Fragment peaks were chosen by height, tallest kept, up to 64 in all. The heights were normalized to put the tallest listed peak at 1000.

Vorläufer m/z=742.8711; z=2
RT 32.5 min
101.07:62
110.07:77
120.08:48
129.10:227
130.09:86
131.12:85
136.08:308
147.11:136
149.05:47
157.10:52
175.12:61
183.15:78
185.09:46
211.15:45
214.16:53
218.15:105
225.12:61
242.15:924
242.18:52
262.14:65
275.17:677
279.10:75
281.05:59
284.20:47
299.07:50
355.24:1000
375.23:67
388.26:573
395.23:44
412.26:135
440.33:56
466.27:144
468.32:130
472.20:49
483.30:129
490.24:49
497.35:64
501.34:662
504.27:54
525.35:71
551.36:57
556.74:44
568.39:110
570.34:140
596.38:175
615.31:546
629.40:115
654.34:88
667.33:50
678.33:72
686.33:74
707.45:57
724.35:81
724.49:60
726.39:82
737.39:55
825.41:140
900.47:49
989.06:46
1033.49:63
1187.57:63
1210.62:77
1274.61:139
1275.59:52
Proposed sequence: LPSGTEYTLTGM(+15.99)AK
Posterior probability: 90%
Alternatives: nothing close
Modifications: oxidation on M12
Monoisotopic mass: 1483.7228 Da
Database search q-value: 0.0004
Observed mass: 1483.728 Da
Ions assigned: 136.08 -> immonium Y, 129.10 -> y1-H2O, 1274.61 -> y12, 147.11 -> y1, 218.15 -> y2, 654.34 -> y13-CH4SO 2+, 130.09 -> y1-NH3, 183.15 -> a2, 686.33 -> y13 2+, 1187.57 -> y11, 737.39 -> y7, 900.47 -> y8, 211.15 -> b2
Looks chimeric with: YDLSHVESNNNQTGYEIDK, 3+, precursor 742.67. Ions: 262.14 -> y2, 279.10 -> b2, 375.23 -> y3, 504.27 -> y4, 667.33 -> y5, 825.41 -> y7

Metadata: The sample analysed here came from Saccharomyces cerevisiae. Digest: trypsin. Fragmentation | HCD.